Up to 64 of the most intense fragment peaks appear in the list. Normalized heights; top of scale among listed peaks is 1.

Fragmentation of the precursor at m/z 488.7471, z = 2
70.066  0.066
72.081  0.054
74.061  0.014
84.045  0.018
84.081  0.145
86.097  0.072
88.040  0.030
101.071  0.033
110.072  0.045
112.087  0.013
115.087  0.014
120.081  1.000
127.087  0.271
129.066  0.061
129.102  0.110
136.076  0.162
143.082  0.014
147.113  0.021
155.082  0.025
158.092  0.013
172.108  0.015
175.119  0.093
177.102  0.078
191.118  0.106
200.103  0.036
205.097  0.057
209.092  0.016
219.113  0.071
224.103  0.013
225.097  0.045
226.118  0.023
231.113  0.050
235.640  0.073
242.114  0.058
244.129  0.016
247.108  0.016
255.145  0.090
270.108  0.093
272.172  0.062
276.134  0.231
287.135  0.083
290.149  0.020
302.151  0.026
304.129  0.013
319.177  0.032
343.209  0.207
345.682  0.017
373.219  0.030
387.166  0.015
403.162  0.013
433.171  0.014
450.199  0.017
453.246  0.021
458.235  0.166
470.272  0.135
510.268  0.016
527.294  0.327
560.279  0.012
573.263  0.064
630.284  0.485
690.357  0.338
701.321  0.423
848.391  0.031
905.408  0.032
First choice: DK(carb)YGPPTR
Conf.: 80%
Other possibilities: (carb)-DKYGPPTR (confidence 10%)
Too few site-determining ions to place the modification firmly.
Precursor neutral mass: 975.480 Da
Peak annotations for the leading candidate: {"70.066": "immonium P", "74.061": "immonium T", "88.040": "a1", "112.087": "immonium R-NH3", "136.076": "immonium Y", "158.092": "y1-NH3", "175.119": "y1", "235.640": "y4^2", "255.145": "y5-H2O^2", "270.108": "b2-NH3", "287.135": "b2", "345.682": "y6^2", "373.219": "y3", "433.171": "b3-NH3", "450.199": "b3", "453.246": "y4-NH3", "470.272": "y4", "510.268": "y5-NH3", "527.294": "y5", "690.357": "y6", "701.321": "b6"}

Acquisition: Biological source: Homo sapiens. RNA antisense purification with mass spectrometry (RAP-MS) was used to identify RNA-binding proteins that interact with Tau pre-mRNA around exon 10 in UV-crosslinked SH-SY5Y neuroblastoma cells stably expressing a Tau minigene. Pull-downs with Tau minigene-targeting probes were compared with pull-downs using GAPDH mature mRNA probes as a negative control, two replicates each. Sample conditions: strain: SH-SY5Y; material: cells; genotype: stably expressing Tau minigene; treatment: GAPDH mRNA probe pull-down (control); extract: RNA antisense purification after UV crosslinking. Cleavage enzyme: trypsin. Mass spectrometer: Q Exactive HF. Fragmentation method: HCD.